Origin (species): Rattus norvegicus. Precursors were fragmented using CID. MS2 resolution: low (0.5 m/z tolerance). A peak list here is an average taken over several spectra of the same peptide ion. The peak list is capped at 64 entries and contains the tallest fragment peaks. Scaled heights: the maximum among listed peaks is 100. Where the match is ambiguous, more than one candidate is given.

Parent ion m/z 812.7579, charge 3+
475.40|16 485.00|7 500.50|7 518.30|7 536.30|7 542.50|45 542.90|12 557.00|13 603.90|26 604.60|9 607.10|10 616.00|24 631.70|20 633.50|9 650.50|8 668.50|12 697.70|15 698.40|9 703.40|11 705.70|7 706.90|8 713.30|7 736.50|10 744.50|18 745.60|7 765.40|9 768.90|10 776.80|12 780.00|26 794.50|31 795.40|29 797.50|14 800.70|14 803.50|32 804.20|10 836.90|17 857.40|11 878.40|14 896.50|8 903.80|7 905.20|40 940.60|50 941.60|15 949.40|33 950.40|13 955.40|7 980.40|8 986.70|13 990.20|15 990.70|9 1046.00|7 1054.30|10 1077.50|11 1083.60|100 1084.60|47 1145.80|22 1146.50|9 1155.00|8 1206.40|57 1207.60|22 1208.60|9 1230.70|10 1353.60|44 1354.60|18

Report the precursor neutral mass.
The value is 2435.252 Da, the product of (m/z − 1.00728) and 3.

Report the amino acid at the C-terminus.
It is lysine (K).

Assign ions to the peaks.
y4 at 518.30; y7 at 857.40; y8 at 986.70; y9 at 1083.60; y9 2+ at 542.50; y10 at 1230.70; y10 2+ at 616.00; y13 2+ at 780.00; y14 2+ at 836.90; y15 2+ at 905.20; y16 2+ at 940.60; y17 2+ at 990.20; y18 2+ at 1054.30; b8 at 878.40; b9 at 949.40; b9 2+ at 475.40; b10 at 1077.50; b11 at 1206.40; b12 at 1353.60; b16 2+ at 903.80; b20 2+ at 1145.80; b12-H2O 2+ at 668.50; b11 2+ or y15 3+ at 603.90; y6 or y12 2+ at 744.50; b7 or y20 3+ at 765.40; b9 iso1 at 950.40; y9 iso1 at 1084.60; b11 iso1 at 1207.60; b12 iso1 at 1354.60

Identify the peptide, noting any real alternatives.
C[+39.9949]SVQVAHLAQEFPEIIIQKDK
Confidence: 0.99

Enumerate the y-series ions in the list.
y4, y7, y8, y9, y10, y13, y14, y15, y16, y17 and y18.

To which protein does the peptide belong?
Platelet endothelial cell adhesion molecule (Pecam1, Q3SWT0), residues 245 to 265.